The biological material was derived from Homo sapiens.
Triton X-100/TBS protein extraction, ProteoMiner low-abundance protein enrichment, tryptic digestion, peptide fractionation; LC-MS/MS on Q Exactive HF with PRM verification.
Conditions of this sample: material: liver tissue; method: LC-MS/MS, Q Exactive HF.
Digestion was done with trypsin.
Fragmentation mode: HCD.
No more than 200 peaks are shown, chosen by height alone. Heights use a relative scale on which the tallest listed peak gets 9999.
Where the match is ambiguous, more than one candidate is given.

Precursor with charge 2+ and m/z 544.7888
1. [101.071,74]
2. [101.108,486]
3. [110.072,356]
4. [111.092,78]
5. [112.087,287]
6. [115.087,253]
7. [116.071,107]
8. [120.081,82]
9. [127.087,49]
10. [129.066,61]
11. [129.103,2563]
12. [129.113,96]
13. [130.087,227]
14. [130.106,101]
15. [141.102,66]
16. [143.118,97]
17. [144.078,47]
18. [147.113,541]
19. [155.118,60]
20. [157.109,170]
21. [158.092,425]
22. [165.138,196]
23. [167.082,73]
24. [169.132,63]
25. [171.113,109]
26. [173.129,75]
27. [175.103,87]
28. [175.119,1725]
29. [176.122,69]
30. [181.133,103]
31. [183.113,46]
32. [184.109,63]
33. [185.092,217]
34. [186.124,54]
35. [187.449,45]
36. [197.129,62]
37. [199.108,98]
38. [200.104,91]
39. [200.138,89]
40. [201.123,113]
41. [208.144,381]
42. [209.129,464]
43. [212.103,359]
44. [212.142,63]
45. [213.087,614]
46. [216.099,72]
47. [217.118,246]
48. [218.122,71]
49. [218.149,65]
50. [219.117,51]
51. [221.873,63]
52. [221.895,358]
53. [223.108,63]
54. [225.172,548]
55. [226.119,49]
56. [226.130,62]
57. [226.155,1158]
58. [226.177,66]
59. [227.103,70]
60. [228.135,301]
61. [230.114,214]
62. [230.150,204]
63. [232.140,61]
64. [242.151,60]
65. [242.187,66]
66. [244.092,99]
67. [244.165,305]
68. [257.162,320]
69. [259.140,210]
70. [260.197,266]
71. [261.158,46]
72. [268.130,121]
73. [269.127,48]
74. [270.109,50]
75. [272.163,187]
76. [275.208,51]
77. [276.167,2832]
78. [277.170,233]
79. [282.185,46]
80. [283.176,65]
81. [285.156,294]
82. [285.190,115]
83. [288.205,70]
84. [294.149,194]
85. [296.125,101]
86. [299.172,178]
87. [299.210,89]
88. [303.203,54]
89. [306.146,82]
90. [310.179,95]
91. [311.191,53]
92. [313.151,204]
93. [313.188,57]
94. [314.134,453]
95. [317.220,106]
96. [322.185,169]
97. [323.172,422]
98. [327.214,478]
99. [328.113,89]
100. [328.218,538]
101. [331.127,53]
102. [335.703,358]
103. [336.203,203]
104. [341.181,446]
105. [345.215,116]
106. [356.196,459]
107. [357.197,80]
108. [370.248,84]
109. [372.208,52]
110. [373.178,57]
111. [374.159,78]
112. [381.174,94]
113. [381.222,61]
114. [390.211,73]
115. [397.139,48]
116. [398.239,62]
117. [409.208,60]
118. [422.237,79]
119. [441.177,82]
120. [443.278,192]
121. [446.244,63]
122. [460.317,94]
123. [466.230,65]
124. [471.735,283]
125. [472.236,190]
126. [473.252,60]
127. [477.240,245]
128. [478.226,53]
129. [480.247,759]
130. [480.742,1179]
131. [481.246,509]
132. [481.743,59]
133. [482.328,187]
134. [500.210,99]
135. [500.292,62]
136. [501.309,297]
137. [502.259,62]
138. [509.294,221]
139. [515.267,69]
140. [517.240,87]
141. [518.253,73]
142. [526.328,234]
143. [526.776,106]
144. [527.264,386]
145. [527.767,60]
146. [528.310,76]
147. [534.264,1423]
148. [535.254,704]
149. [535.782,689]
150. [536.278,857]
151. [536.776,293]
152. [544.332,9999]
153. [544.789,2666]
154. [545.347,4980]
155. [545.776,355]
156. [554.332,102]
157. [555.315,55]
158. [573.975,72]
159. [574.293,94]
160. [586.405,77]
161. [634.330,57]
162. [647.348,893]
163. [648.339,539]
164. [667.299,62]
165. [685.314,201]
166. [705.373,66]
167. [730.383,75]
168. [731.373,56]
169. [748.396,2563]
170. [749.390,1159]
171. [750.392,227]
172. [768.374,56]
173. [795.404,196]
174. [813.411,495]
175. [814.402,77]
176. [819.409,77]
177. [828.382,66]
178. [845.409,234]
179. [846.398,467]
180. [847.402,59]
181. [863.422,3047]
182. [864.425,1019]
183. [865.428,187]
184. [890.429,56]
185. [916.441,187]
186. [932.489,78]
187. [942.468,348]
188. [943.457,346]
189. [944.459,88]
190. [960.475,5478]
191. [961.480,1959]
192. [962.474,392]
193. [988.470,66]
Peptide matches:
1. KPN(+0.98)TLGSNTR 90%
2. KPNTLGSN(+0.98)TR 5%
The fragments leave the site open.
Formula: C44H77N15O17
Calculated mass: 1087.5622 Da
Mass error: +0.8 ppm
Intensity explained: 50%
Measured neutral mass: 1087.563 Da
Assignments for the leading candidate:
y1: 175.119
y2: 276.167
y3: 390.211
y4: 477.240
y5: 534.264
y6: 647.348
y7: 748.396
y8: 863.422
y9: 960.475
y9²⁺: 480.742
b2: 226.155
b3: 341.181
b5: 555.315
b8: 813.411
y1-H2O: 157.109
y1-NH3: 158.092
y2-NH3: 259.140
y5-NH3: 517.240
y7-H2O: 730.383
y7-NH3: 731.373
y8-H2O: 845.409
y8-NH3: 846.398
y9-H2O: 942.468
y9-NH3: 943.457
y9-H2O²⁺: 471.735
b2-H2O: 208.144
b2-NH3: 209.129
b3-H2O: 323.172
b8-H2O: 795.404
a1: 101.108
a3: 313.188
p-H2O²⁺: 535.782
p-NH3²⁺: 536.278
p²⁺: 544.789
internal LG-CO: 143.118
internal LG: 171.113
internal PN(+0.98)-CO: 185.092
internal PN(+0.98): 213.087
internal NT: 216.099
internal TLG: 272.163
internal PN(+0.98)T-H2O: 296.125
internal PN(+0.98)T: 314.134
imm. R-NH3: 112.087
imm. R: 129.113
y1 M+1: 176.122
y2 M+1: 277.170
y9-H2O²⁺ M+1: 472.236
y9²⁺ M+1: 481.246
y9²⁺ M+2: 481.743
p-NH3²⁺ M+1: 536.776
y8-NH3 M+1: 847.402
y8 M+1: 864.425
y8 M+2: 865.428
y9-NH3 M+1: 944.459
y9 M+1: 961.480